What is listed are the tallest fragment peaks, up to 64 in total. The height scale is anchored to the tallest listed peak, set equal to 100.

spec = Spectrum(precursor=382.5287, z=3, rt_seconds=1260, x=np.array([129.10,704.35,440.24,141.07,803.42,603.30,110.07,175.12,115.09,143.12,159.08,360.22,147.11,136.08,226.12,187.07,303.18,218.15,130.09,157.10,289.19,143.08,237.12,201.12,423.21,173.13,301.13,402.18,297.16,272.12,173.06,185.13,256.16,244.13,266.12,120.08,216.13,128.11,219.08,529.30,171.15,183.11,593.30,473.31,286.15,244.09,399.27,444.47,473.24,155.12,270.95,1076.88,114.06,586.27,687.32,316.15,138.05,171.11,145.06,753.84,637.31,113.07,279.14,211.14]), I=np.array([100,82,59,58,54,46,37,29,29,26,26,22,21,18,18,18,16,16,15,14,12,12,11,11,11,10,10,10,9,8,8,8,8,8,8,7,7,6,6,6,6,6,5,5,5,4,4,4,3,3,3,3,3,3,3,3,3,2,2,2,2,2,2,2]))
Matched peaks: 129.10 int. GV-CO | 704.35 y5 | 440.24 y3 | 803.42 y6 | 603.30 y4 | 110.07 Imm-H | 175.12 y1 | 159.08 a2 | 136.08 Imm-Y | 187.07 b2 | 303.18 y2 | 157.10 int. GV | 201.12 int. VT | 423.21 y3-NH3 | 173.13 int. VT-CO | 301.13 int. YH | 402.18 int. TYH | 272.12 int. DGV | 173.06 int. DG | 256.16 int. GVV | 266.12 int. HQ | 183.11 int. VT-H2O | 286.15 y2-NH3 | 244.09 b3 | 586.27 y4-NH3 | 687.32 y5-NH3 | 145.06 int. DG-CO
Best match: ADGVVTYHQR (high)
Modified residues: none
Formula: C49H76N16O16
Explained intensity: 63%
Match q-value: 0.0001
Protein match: Large ribosomal subunit protein bL27 (rpmA, A0A0B7GYD3)
Position in protein: 63-72
Measured neutral mass: 1144.564 Da
Stretches of unproven order: A1-D2
Probably mixed in: AASKDTVIAAAK (3+), giving 143.08 b2 | 147.11 y1 | 218.15 y2 | 289.19 y3 | 360.22 y4 | 473.24 b5 | 473.31 y5

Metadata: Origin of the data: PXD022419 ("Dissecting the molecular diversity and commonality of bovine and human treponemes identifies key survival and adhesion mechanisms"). Sample details: material: cell pellet. The peptides result from digestion with trypsin. Recorded on Q Exactive.